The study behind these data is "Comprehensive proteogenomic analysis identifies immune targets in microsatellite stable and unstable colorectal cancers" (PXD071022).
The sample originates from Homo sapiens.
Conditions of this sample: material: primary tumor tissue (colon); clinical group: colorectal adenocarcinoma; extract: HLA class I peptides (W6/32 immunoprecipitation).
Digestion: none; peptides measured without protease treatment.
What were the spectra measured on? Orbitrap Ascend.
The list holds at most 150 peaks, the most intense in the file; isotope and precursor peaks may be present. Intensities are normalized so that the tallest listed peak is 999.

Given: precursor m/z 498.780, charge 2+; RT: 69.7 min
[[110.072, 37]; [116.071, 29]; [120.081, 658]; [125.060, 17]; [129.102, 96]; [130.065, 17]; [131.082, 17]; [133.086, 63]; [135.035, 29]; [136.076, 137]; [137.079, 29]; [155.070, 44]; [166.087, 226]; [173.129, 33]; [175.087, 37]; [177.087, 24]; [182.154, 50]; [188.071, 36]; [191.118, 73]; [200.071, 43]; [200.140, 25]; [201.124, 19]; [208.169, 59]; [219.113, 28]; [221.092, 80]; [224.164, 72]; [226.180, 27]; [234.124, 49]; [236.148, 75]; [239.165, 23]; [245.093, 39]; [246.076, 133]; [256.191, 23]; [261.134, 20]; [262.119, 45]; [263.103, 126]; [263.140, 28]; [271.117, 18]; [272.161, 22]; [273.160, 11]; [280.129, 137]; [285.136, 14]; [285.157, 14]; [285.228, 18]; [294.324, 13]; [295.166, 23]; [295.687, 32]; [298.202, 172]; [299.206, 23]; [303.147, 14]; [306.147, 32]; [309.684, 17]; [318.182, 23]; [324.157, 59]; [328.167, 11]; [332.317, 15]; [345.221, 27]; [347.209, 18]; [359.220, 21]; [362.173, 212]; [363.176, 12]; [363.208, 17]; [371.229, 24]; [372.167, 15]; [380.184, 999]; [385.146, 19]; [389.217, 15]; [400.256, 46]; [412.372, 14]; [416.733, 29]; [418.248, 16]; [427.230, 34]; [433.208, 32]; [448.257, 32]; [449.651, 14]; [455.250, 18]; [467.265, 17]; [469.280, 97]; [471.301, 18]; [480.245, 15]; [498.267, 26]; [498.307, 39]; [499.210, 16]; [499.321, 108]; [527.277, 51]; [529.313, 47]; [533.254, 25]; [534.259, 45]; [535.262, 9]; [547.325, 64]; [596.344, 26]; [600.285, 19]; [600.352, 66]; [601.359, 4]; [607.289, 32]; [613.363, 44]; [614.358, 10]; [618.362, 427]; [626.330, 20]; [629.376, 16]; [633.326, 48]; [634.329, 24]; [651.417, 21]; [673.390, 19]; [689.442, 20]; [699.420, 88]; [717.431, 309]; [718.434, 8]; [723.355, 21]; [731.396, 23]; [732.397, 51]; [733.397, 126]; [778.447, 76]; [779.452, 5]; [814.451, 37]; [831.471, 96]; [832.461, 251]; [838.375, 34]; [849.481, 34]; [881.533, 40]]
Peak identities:
120.08,immonium F
166.09,y1
173.13,internal TV-CO
191.12,a2
200.14,internal AK
201.12,internal TV
219.11,b2
262.12,y2-H2O
263.10,y2-NH3
272.16,internal TVA
280.13,y2
285.16,internal AVN
309.68,b6++
347.21,b3
359.22,b7++
362.17,y3-NH3
363.18,y3-NH3 13C
371.23,internal TVAV
400.26,internal AKTV
416.73,y8-NH3++
433.21,y4-NH3
448.26,b4
529.31,b5-H2O
547.33,b5
600.35,b6-H2O
601.36,b6-H2O 13C
618.36,b6
633.33,y6-NH3
634.33,y6-NH3 13C
699.42,b7-H2O
717.43,b7
718.43,b7 13C
778.45,y7
779.45,y7 13C
814.45,b8-NH3
831.47,b8
832.46,y8-NH3
849.48,y8
First choice: FAKTVAVNF 0.99
PTMs: none
Molecular formula: C48H73N11O12
Intensity explained: 46%
Backbone bonds with an ion: 8 of 8
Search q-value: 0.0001
From protein: T cell receptor delta constant (TRDC, B7Z8K6)
Location: 136-144
Measured neutral mass: 995.545 Da
Order not shown by the fragments: none